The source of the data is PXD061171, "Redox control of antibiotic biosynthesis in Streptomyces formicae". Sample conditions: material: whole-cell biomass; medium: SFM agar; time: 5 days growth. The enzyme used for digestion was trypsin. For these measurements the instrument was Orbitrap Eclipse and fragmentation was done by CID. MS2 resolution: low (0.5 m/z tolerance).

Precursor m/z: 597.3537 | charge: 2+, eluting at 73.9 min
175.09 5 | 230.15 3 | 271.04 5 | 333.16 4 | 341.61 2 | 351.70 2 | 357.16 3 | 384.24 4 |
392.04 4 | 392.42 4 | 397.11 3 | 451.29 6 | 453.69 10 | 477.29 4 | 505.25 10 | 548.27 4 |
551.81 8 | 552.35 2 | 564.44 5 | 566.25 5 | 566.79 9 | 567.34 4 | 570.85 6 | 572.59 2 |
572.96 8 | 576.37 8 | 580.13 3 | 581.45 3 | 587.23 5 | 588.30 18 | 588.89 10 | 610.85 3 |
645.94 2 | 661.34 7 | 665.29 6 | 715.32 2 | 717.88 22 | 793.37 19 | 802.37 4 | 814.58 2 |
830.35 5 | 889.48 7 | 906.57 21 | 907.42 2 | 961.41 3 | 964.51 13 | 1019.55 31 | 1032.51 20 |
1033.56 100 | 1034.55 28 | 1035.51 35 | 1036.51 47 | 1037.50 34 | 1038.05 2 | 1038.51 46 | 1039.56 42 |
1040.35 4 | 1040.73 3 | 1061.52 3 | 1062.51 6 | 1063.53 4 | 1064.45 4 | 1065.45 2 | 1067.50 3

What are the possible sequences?
[TMTpro]-SLC[Carbamidomethyl]QLLR (secure)

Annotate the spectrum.
1019.55 (b6); 906.57 (b5); 793.37 (b4); 588.30 (parent-H2O^2); 505.25 (b2); 889.48 (b5-NH3); 665.29 (b3); 175.09 (y1); 802.37 (y6); 384.24 (y3-NH3); 477.29 (a2); 907.42 (b5 13C)

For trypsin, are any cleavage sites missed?
No site was missed.

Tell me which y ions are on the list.
y1 and y6.